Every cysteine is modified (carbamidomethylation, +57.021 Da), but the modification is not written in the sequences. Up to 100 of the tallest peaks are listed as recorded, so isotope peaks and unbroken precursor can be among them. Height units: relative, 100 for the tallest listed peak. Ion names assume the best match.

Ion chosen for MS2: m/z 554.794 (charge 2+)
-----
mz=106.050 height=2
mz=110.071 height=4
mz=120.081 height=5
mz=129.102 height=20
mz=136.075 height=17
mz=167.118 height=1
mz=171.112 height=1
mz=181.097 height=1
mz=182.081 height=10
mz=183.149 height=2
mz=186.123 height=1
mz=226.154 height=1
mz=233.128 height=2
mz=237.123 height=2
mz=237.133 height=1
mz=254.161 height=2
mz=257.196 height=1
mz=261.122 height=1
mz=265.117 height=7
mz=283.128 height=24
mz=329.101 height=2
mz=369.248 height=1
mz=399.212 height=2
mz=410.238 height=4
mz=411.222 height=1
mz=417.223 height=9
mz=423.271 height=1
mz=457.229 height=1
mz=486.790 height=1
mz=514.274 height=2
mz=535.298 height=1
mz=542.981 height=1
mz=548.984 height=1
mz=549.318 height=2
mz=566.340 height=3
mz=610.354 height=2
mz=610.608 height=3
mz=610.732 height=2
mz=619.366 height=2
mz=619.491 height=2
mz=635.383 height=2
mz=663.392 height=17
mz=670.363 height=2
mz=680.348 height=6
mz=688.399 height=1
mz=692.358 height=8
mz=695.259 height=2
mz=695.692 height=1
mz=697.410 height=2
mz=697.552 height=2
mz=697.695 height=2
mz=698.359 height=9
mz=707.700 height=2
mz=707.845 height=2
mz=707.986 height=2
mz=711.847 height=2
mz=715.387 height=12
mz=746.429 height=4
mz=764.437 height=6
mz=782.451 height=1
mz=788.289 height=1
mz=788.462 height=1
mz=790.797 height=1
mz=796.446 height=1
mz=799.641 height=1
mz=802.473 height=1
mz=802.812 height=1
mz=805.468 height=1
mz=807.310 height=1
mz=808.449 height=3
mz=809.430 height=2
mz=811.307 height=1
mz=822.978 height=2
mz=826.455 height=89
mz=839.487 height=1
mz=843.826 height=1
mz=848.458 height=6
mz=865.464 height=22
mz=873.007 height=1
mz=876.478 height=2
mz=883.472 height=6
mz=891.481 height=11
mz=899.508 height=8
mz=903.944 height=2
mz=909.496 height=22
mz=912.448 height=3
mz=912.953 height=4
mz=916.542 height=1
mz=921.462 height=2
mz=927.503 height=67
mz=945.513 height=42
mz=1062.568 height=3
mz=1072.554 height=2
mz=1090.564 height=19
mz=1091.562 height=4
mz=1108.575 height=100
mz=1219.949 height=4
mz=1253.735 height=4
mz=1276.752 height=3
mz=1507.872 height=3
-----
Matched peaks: immonium Y at 136.08 | y1 at 182.08 | a2 at 233.13 | int PR at 254.16 | b2 at 261.12 | y2-18 at 265.12 | y2 at 283.13 | b3-18 at 399.21 | int PPSK at 410.24 | y3 at 411.22 | b3 at 417.22 | b4 at 514.27 | int PRPPS at 535.30 | int PRPPSK at 663.39 | a6 at 670.36 | b6-18 at 680.35 | y6 at 692.36 | b6 at 698.36 | b7-18 at 808.45 | b7-17 at 809.43 | b7 at 826.46 | y7 at 848.46 | a8 at 899.51 | b8-18 at 909.50 | b8 at 927.50 | y8 at 945.51 | prec at 1108.58
Likeliest peptide: YPRPPSKTY
ID confidence: 99%
Mods: none
Chemical formula: C52H77N13O14
Calculated mass: 1107.5713 Da
Explained intensity: 68%
Cleavages seen: 7 of 8
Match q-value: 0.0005
Source protein: Androgen receptor (AR, P10275)
Stretches of unproven order: P5-S6

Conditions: Sample details: organism: Homo sapiens infected with Mycobacterium bovis BCG; strain: THP-1; material: macrophage-like cells (PMA-differentiated); treatment: infection with BCG-GFP; extract: HLA class I-bound peptides (W6/32 immunoprecipitation); fraction: pooled even HPLC fractions. The workflow contained no protease digestion step. The measurements were made on Orbitrap Fusion Lumos.